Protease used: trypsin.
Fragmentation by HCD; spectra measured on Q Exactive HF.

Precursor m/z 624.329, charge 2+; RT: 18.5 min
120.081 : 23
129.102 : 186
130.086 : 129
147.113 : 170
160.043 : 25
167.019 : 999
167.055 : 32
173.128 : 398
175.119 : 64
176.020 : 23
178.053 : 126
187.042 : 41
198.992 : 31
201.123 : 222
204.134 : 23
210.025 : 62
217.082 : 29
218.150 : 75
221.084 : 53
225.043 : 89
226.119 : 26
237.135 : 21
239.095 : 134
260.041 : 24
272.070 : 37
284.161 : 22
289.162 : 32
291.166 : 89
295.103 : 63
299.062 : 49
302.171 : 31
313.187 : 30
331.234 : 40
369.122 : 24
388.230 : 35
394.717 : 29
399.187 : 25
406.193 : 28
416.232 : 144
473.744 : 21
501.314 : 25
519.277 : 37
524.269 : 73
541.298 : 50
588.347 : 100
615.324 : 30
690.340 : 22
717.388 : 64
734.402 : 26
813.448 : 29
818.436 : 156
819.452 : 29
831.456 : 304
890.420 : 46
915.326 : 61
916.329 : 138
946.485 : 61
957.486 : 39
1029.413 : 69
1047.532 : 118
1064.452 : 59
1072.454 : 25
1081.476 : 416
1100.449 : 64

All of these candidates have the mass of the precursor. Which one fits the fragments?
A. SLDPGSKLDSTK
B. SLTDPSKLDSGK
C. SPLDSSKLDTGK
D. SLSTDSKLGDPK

Best fit: B

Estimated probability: 0.99
Labelled peaks:
173.13,a(2)
831.46,y(8)
201.12,b(2)
129.10,y(1)-H2O
147.11,y(1)
416.23,y(8)(2+)
130.09,y(1)-NH3
1047.53,y(10)
291.17,y(3)
524.27,y(10)(2+)
946.49,y(9)
541.30,internal-PSKLD
957.49,b(9)
519.28,y(5)
302.17,b(3)
615.32,prec-H2O(2+)
313.19,internal-PSK
813.45,y(8)-H2O
406.19,y(4)
734.40,y(7)
399.19,b(4)-H2O
204.13,y(2)
284.16,b(3)-H2O
473.74,y(9)(2+)